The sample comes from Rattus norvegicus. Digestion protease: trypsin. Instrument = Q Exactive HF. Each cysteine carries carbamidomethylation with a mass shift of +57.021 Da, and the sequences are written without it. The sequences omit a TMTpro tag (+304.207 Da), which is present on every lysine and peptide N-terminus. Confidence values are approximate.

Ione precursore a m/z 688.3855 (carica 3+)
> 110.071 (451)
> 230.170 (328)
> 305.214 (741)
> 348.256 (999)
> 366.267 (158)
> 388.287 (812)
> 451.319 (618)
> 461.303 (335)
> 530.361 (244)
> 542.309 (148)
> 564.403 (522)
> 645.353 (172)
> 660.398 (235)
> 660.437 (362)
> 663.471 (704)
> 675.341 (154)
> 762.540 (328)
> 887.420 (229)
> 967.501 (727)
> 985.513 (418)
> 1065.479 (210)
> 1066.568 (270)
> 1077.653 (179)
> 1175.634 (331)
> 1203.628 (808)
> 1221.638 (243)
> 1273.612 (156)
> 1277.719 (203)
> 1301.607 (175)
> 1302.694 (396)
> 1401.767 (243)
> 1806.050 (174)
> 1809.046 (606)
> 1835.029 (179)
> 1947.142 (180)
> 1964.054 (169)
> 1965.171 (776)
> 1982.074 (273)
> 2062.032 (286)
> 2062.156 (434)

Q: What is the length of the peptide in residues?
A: Number of residues: 12.

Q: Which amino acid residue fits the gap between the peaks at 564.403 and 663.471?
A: The gap comes to 99.068. The residue that fits is valine (V), residue mass 99.068.

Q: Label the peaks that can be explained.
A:
H immonium 110.07
whole tag 305.21
y1 451.32
y2 564.40
y3 663.47
y4 762.54
b6-H3PO4 967.50
b6 1065.48
b7-H3PO4 1066.57
b8-H3PO4 1203.63
a8 1273.61
b8 1301.61
b9-H3PO4 1302.69
b10-H3PO4 1401.77

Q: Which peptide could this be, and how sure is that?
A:
1. RHS(+79.97)GQDVHVVLK, 99%

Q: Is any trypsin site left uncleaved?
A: 1 skipped, after R1.

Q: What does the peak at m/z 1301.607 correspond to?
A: m/z 1301.607 is due to b8, that is, the first 8 residues (RHSGQDVH), charge 1+.